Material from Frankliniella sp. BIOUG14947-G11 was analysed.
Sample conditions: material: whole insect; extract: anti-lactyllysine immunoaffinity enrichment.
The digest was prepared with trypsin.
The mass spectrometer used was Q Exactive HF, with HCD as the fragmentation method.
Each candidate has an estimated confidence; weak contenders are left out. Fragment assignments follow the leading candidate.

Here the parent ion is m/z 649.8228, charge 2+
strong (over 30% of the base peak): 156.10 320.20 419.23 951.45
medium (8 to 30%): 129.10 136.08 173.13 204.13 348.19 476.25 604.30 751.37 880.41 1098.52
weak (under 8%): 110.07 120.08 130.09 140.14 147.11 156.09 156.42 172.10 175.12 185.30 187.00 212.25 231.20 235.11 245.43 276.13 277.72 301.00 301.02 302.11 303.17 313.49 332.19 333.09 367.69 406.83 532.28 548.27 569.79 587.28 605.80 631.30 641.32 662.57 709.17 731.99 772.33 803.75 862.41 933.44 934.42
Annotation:
y1 147.11
y2 204.13
y3 332.19
y5 476.25
y6 604.30
y7 751.37
y9 951.45
y10 1098.52
b2 348.19
b3 419.23
b4 548.27
b7 880.41
y1-H2O 129.10
y1-NH3 130.09
y6-NH3 587.28
y9-H2O 933.44
y9-NH3 934.42
b7-H2O 862.41
a1 173.13
a2 320.20
int. FQ 276.13
imm(F) 120.08
Possible sequences:
1. K(+72.02)FAEFQGSQGK (good)
PTMs: lactylation on K1
Calculated monoisotopic mass: 1297.6303 Da
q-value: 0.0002
Neutral mass: 1297.631 Da